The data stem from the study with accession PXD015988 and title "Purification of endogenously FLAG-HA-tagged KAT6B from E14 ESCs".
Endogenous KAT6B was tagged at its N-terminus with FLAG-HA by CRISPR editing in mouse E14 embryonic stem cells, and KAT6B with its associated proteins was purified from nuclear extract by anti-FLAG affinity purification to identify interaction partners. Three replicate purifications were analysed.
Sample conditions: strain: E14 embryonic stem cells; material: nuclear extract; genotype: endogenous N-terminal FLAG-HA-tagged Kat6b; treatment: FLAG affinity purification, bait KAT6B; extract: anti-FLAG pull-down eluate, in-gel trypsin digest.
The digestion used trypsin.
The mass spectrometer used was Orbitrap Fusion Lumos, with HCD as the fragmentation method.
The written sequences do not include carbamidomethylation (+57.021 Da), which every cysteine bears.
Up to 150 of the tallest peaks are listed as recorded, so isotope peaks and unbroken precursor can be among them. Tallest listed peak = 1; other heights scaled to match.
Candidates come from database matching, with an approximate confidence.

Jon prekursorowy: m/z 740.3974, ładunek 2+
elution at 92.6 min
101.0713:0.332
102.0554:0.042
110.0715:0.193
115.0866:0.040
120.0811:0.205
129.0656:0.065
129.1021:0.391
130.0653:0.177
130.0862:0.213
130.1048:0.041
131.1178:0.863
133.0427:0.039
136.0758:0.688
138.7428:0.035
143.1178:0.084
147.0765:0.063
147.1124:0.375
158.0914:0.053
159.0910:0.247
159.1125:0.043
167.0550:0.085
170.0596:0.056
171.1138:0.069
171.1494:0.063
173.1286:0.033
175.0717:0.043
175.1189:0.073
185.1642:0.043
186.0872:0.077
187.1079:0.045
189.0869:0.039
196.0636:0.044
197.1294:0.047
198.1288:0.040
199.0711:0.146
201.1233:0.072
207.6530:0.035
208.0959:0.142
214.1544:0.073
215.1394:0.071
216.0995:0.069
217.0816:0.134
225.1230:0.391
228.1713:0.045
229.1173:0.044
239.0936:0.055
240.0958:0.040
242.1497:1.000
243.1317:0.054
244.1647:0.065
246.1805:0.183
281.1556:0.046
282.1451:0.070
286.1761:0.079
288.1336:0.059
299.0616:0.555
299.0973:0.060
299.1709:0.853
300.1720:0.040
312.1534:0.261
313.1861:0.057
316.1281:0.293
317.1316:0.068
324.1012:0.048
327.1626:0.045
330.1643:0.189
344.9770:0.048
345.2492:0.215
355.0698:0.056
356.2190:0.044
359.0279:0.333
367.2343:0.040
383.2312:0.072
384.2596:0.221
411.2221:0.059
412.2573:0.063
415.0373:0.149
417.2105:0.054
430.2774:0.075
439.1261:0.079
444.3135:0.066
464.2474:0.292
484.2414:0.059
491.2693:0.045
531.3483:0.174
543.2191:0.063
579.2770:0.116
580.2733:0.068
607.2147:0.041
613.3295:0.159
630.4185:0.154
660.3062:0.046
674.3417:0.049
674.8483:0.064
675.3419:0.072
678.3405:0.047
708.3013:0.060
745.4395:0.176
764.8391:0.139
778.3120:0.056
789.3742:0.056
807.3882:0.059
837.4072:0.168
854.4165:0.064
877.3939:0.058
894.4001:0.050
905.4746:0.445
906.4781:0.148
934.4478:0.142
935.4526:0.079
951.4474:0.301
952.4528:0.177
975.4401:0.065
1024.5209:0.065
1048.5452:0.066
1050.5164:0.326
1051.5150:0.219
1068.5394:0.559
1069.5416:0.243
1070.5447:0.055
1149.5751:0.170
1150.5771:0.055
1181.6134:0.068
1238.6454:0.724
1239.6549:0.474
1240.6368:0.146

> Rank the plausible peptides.
LQGLYCDVSVVVK
Match confidence: confident

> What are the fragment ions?
* 101.0713 = imm(Q)
* 129.1021 = y1-H2O+
* 130.0862 = y1-NH3+
* 130.1048 = y1-H2O+ isotope
* 133.0427 = imm(C(cam))
* 136.0758 = imm(Y)
* 143.1178 = int GL-CO
* 147.1124 = y1+
* 158.0914 = int QG-CO
* 159.1125 = int VS-CO
* 171.1138 = int GL
* 186.0872 = int QG
* 187.1079 = int VS
* 214.1544 = a2+
* 225.1230 = b2-NH3+
* 228.1713 = y2-H2O+
* 242.1497 = b2+
* 246.1805 = y2+
* 282.1451 = b3-NH3+
* 286.1761 = int VSV
* 299.1709 = b3+
* 300.1720 = b3+ isotope
* 324.1012 = int YC
* 345.2492 = y3+
* 384.2596 = a4+
* 412.2573 = b4+
* 439.1261 = int YCD
* 444.3135 = y4+
* 531.3483 = y5+
* 630.4185 = y6+
* 674.8483 = y12-H2O++
* 675.3419 = y12-NH3++
* 745.4395 = y7+
* 905.4746 = y8+
* 906.4781 = y8+ isotope
* 1050.5164 = y9-H2O+
* 1051.5150 = y9-H2O+ isotope
* 1068.5394 = y9+
* 1069.5416 = y9+ isotope
* 1070.5447 = y9+ 2nd isotope
* 1181.6134 = y10+
* 1238.6454 = y11+
* 1239.6549 = y11+ isotope

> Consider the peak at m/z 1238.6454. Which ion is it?
The ion y11+ accounts for m/z 1238.6454: the last 11 residues (GLYCDVSVVVK), charge 1+.